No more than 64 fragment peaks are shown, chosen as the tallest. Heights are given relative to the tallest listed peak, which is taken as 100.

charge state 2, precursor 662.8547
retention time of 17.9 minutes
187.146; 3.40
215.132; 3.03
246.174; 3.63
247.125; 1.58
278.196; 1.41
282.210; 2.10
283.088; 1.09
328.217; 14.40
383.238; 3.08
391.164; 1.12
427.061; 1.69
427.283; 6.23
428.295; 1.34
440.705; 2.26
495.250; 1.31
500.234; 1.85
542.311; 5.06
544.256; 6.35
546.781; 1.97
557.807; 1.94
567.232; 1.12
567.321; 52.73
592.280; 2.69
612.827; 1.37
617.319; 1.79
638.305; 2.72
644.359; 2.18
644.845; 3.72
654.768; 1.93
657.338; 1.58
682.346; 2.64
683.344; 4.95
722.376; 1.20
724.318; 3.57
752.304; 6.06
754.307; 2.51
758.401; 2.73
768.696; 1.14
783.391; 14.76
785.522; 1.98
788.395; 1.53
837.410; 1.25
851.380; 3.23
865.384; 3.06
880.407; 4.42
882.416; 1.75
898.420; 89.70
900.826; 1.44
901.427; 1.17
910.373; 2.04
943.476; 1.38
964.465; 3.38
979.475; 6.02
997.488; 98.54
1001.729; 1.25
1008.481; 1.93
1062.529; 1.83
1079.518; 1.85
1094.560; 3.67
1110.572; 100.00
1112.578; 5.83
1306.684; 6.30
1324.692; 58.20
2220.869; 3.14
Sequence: TIIVDTDPSHVK - 0.99
PTMs: none
Monoisotopic mass: 1323.7034 Da
Precursor mass error: -6.5 ppm
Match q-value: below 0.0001
Organism: Periconia digitata
Residues the ladder does not order: T1-I2, P8-S9, V11-K12
Explained peaks: 187.146 is a2, 328.217 is b3, 383.238 is y3, 427.283 is b4, 440.705 is y8-H2O^2, 542.311 is b5, 546.781 is y10-H2O^2, 567.321 is y5, 682.346 is y6, 783.391 is y7, 880.407 is y8-H2O, 898.420 is y8, 979.475 is y9-H2O, 997.488 is y9, 1079.518 is b10, 1110.572 is y10, 1324.692 is p

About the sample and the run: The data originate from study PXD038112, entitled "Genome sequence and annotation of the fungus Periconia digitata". Material from Periconia digitata was analysed. The peptides come from proteins digested with trypsin. The measurements were made on timsTOF Pro.